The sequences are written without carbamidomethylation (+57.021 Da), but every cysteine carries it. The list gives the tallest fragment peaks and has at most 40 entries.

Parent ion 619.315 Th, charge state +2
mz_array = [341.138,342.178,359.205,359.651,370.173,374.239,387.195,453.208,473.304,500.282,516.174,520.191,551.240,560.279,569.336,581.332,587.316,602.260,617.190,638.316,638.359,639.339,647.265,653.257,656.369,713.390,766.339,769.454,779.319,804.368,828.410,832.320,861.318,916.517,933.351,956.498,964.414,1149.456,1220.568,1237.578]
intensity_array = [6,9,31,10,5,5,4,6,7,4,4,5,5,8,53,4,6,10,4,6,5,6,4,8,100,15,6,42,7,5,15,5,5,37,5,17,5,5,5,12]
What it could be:
  SSM[Oxidation]FISPLPSR, firm, 99%
Elemental formula: C54H88N14O17S | Monoisotopic mass: 1236.6173 Da | Bonds covered: 6 of 10 | Source protein: Protein LEG1 homolog (LOC116066504, A0A8C9WWS1) | Order not fixed by the main ion series: S1-M3, P9-R11
Fragment ions: 342.178 [y3-NH3], 359.205 [y3], 569.336 [y5], 587.316 [precursor-CH4SO++], 638.359 [y6-H2O], 639.339 [y6-NH3], 656.369 [y6], 766.339 [b7], 769.454 [y7], 916.517 [y8]

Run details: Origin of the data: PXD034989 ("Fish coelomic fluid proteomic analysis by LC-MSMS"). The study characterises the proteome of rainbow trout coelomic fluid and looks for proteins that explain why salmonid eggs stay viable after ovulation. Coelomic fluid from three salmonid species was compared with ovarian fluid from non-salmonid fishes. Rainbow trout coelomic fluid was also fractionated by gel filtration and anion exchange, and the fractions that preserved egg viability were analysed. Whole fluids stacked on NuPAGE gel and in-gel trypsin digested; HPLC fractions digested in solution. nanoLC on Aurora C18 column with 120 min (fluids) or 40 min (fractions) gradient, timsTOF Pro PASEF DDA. Proteins were digested with trypsin. Instrument used: timsTOF Pro.